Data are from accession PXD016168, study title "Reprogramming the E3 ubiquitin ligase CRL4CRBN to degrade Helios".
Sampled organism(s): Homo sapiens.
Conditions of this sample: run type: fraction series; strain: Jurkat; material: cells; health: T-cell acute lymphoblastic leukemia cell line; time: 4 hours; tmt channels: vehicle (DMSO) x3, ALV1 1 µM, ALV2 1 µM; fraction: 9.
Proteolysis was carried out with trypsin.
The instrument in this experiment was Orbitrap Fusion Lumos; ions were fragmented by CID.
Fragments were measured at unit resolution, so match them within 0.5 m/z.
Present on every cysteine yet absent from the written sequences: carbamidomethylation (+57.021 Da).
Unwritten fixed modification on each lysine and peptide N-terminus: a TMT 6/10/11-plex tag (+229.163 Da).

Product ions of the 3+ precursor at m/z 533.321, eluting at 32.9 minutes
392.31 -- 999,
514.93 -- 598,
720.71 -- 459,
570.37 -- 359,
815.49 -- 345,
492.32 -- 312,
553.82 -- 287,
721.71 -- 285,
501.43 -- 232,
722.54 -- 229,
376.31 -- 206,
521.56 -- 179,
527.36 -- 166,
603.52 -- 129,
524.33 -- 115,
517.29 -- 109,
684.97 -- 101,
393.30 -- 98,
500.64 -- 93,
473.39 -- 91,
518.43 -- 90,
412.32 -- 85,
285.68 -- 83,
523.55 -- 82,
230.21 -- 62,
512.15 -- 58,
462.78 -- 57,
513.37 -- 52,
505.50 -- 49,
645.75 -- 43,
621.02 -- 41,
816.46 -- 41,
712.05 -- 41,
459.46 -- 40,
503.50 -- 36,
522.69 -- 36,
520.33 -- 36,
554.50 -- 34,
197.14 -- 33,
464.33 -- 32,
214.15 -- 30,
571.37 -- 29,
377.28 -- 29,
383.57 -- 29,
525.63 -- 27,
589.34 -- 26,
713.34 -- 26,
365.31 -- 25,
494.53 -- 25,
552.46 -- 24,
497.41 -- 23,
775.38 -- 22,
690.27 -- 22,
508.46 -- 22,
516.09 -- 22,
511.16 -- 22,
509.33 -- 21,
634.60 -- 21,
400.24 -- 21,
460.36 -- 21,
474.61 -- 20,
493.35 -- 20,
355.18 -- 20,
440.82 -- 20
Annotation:
376.31: y1 +K
473.39: y2 +P
570.37: y3 +P
285.68: y3^2
392.31: y5^2 +GR
505.50: y7^2 +PE
553.82: y8^2 +P
492.32: b2 +YV
589.34: b3 +P
815.49: b5 +PE
514.93: b7^2 +GR
365.31: a1
464.33: a2
527.36: parent-18^3
377.28: y1 isotope
493.35: b2 isotope
816.46: b5 isotope
ID: YVPPEGRPPK
Posterior probability: 0.99
Modified residues: only the fixed ones; Elemental formula: C69[13C]8H122N16[15N]2O18; Theoretical neutral mass: 1596.9394 Da; Intensity explained: 52%; Bonds covered: 6 of 9; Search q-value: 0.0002; Source protein: RPA-related protein RADX (RADX, Q6NSI4); Species: Homo sapiens; Residues whose order the peaks leave open: Y1-V2, P4-E5, G6-R7